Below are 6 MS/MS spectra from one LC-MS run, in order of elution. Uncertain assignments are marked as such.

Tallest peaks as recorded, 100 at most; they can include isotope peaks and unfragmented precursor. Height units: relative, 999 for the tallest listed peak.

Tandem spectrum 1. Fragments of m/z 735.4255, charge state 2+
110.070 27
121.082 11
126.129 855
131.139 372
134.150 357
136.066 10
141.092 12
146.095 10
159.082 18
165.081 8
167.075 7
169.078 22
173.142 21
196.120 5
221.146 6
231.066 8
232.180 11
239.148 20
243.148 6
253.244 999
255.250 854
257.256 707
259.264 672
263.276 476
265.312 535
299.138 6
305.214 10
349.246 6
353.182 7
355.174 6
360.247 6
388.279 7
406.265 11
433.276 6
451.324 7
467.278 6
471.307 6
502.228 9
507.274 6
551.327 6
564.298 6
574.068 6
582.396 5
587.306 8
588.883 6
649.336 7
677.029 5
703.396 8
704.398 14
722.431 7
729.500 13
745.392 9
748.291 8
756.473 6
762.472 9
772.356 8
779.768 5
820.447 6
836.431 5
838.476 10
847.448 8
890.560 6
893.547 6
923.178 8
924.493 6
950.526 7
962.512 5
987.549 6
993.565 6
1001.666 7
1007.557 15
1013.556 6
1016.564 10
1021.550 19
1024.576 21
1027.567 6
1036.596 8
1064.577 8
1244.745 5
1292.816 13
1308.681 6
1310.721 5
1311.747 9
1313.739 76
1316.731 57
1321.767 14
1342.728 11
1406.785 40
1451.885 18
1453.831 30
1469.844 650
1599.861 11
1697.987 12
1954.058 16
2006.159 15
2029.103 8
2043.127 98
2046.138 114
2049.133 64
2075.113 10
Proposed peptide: unassigned

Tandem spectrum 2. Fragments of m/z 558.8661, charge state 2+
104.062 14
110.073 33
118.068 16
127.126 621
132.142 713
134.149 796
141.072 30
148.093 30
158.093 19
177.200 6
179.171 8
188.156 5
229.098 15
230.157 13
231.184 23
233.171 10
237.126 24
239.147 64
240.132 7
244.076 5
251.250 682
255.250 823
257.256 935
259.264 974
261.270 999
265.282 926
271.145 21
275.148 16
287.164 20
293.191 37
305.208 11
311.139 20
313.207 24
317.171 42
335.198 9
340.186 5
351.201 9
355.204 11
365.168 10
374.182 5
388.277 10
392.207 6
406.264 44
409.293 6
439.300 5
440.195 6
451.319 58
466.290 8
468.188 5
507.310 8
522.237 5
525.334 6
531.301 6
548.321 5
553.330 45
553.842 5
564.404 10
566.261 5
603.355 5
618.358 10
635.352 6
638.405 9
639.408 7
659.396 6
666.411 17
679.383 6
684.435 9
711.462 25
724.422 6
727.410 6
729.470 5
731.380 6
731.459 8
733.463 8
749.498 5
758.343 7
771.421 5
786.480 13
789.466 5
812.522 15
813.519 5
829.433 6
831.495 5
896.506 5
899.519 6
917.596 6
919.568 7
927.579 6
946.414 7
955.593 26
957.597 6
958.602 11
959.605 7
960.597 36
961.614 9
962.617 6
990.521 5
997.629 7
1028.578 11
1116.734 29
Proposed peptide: not identified

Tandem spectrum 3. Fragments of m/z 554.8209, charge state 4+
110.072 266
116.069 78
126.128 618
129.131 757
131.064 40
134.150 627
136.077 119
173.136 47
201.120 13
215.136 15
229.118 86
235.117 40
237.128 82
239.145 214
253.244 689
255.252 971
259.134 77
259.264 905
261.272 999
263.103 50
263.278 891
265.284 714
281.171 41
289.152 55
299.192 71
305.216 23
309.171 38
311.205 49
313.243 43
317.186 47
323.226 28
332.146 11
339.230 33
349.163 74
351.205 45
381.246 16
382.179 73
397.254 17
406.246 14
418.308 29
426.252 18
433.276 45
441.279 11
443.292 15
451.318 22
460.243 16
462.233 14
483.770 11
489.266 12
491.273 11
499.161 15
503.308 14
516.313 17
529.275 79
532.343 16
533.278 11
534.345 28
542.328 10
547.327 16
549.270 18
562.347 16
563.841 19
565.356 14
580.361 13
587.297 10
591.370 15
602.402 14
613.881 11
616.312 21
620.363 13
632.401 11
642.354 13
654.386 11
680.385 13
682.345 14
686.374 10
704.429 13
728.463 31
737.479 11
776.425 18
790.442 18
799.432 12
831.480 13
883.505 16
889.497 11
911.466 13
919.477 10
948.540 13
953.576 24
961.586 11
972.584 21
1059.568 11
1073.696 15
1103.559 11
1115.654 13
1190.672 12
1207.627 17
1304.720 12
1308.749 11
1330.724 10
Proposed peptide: none found

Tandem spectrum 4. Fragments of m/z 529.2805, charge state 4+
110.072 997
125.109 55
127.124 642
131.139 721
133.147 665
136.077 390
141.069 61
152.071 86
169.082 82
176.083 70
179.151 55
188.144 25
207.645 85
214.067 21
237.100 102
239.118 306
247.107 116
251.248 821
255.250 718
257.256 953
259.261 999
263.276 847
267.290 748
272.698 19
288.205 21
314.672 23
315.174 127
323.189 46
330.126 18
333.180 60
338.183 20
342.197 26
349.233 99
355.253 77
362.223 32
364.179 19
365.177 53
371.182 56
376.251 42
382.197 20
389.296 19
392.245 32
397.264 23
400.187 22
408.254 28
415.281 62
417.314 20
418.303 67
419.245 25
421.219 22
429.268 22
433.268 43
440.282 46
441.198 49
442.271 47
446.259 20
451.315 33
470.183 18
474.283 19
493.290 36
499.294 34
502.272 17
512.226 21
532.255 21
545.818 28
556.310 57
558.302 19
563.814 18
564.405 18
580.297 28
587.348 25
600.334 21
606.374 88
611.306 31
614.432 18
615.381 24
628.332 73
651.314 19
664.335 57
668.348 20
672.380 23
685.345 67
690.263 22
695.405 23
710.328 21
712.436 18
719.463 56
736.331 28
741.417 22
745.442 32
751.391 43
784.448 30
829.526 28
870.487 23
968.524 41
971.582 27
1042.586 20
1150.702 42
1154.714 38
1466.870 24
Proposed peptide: none found

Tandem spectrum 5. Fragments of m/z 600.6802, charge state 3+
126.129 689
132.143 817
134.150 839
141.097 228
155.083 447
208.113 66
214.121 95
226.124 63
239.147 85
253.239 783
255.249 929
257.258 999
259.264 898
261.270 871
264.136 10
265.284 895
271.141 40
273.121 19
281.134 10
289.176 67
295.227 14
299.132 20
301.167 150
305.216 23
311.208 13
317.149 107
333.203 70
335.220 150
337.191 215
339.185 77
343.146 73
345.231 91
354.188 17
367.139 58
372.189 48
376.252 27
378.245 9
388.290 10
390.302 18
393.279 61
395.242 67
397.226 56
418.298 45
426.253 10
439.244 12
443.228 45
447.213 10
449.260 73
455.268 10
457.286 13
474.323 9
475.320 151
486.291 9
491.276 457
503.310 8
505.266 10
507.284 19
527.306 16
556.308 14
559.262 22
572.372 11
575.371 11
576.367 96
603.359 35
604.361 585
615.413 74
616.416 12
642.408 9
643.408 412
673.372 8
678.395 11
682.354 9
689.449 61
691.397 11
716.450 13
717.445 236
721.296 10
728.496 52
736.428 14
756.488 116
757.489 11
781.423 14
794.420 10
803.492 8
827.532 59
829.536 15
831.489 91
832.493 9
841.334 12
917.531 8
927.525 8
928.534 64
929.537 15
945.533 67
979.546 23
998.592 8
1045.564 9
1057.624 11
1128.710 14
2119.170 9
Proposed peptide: no peptide assigned

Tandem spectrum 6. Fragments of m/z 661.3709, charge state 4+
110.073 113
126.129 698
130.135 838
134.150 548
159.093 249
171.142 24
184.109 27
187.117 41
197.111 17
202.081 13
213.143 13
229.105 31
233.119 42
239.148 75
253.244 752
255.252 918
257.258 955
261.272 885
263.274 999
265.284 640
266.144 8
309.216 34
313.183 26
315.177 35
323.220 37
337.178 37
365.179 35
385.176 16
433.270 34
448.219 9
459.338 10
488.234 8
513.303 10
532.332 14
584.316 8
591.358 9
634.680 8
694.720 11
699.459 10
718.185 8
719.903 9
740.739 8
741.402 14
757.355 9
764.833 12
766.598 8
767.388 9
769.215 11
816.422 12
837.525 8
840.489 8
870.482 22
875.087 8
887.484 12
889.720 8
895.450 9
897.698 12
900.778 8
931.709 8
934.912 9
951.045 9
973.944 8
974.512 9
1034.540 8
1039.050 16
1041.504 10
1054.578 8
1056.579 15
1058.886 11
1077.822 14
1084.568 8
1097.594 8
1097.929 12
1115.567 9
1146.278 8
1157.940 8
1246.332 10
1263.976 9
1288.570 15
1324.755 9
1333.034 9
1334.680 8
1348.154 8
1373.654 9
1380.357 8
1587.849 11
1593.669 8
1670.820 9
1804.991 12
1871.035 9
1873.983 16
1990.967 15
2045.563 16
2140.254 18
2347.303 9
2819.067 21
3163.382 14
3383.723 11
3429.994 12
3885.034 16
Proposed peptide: (tmtpro)-QSSSFRGLSFQK(tmtpro)DDK(tmtpro)
Reliability: 25%
Fragment annotation:
| m/z | ion |
|---|---|
| 433.270 | b1 |
| 1054.578 | b7 |
| 584.316 | b8++ |
| 1039.050 | b13++ |
| 126.129 | reporter ion |
| 130.135 | reporter ion |
| 134.150 | reporter ion |

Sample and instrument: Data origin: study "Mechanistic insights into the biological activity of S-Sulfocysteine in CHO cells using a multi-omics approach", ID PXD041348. Sample source (organism): Cricetulus griseus. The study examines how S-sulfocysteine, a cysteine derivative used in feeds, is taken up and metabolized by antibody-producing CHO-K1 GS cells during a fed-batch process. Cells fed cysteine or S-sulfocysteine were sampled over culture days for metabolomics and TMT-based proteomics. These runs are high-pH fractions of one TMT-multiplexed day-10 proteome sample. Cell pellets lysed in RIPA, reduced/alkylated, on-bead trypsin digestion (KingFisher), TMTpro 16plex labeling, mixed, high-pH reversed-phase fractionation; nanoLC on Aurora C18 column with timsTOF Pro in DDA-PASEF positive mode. Experimental condition: run type: fraction series; strain: CHO-K1 GS; material: cells; extract: tryptic peptides, high pH reversed-phase fraction; fraction: fraction 4. Proteins were cut into peptides with trypsin. What were the spectra measured on? timsTOF Pro.